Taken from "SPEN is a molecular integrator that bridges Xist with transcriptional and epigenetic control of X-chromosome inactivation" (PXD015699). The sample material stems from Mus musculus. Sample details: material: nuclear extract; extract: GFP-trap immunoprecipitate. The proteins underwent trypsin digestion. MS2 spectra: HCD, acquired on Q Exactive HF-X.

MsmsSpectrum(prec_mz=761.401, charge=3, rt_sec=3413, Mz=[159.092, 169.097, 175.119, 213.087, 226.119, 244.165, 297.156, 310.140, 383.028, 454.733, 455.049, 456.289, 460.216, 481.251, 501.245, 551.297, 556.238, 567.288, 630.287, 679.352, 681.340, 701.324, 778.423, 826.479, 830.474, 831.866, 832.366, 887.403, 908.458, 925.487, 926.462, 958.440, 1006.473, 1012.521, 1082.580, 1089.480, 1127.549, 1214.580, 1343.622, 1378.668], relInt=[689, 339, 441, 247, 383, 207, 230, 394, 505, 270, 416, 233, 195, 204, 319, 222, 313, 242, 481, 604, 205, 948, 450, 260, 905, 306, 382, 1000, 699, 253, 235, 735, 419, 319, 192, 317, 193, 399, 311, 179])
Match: RVKEIEAIESDSFVQQTFR - very high
Modifications: none; Formula: C100H160N28O33; Theoretical neutral mass: 2281.1703 Da; Bonds covered: 10 of 18; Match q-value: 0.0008; From protein: Serine/Arginine-related protein 53 (Rsrc1, Q9DBU6); Taxon: Mus musculus; Precursor neutral mass: 2281.181 Da
Identified fragments: 908.46 is y7-NH3; 679.35 is y5; 778.42 is y6; 175.12 is y1; 1214.58 is y10; 1012.52 is y8; 1343.62 is y11; 454.73 is y7-NH3^2; 826.48 is b7; 925.49 is y7; 551.30 is y4; 1127.55 is y9
Likely interfering peptide: KQSHPTSAAPQASSPPDYTMAWAEYYR [z=4] - 481.25 is b4; 501.25 is y3; 630.29 is y4; 701.32 is y5; 887.40 is y6; 958.44 is y7; 1089.48 is y8; 1378.67 is b14